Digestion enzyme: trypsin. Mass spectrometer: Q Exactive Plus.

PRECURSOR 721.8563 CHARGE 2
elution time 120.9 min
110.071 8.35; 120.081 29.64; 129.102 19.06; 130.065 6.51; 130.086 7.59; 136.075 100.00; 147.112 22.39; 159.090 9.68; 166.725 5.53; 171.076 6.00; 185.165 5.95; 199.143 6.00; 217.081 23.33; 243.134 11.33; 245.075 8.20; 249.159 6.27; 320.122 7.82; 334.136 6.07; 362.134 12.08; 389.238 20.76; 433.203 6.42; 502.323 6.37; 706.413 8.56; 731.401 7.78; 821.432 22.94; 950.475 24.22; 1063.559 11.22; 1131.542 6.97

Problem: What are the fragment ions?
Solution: 120.081 is imm. F; 129.102 is y1-18; 130.086 is y1-17; 136.075 is imm. Y; 147.112 is y1; 217.081 is b2; 243.134 is internal LE; 245.075 is internal ED; 320.122 is internal DGF; 362.134 is b3-18; 389.238 is y3; 433.203 is internal DGFI; 502.323 is y4; 706.413 is y6; 821.432 is y7; 950.475 is y8; 1063.559 is y9

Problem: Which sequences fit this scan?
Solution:
1. ESYLEDGFILEK (0.99)

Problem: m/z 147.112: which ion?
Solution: m/z 147.112 is assigned as y1, that is, the last residue (K), charge 1+.

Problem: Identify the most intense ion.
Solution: m/z 136.075 represents imm. Y, namely the immonium ion of tyrosine.